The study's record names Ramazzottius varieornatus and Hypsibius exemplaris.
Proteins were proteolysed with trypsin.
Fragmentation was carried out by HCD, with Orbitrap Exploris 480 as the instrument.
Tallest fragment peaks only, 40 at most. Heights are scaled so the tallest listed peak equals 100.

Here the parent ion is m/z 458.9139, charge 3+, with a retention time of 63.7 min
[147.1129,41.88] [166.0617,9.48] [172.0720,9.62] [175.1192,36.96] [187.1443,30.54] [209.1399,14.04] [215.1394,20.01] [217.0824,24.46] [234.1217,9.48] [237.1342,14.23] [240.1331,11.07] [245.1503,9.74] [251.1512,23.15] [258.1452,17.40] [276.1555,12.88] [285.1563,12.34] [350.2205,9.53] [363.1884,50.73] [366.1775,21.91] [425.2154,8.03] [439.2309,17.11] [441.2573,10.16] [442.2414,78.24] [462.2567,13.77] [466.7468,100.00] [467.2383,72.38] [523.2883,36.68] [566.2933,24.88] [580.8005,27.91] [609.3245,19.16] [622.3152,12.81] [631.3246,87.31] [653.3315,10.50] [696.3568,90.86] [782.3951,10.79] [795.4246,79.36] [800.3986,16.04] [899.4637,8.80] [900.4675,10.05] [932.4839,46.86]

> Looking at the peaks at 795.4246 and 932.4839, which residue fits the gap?
The peaks are 137.0593 apart, matching histidine (H) with residue mass 137.0589.

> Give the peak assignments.
147.1129 is y1 +K; 276.1555 is y2 +E; 363.1884 is y3 +S; 462.2567 is y4 +V; 609.3245 is y5 +F; 696.3568 is y6 +S; 795.4246 is y7 +V; 932.4839 is y8 +H; 466.7468 is y8++; 523.2883 is y9++ +I; 580.8005 is y10++ +D; 631.3246 is y11++ +T; 215.1394 is b2 +IT; 258.1452 is y2-H2O; 622.3152 is y11-H2O++; 187.1443 is a2; 209.1399 is int HV-CO; 217.0824 is int TD; 237.1342 is int HV; 251.1512 is int IH; 350.2205 is int IHV; 366.1775 is int DIH

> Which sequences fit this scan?
ITDIHVSFVSEK
Conf.: 0.99

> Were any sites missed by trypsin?
No, none.

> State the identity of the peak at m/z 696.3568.
The peak at m/z 696.3568 is y6: the last 6 residues (SFVSEK), charge 1+.

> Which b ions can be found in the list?
b2.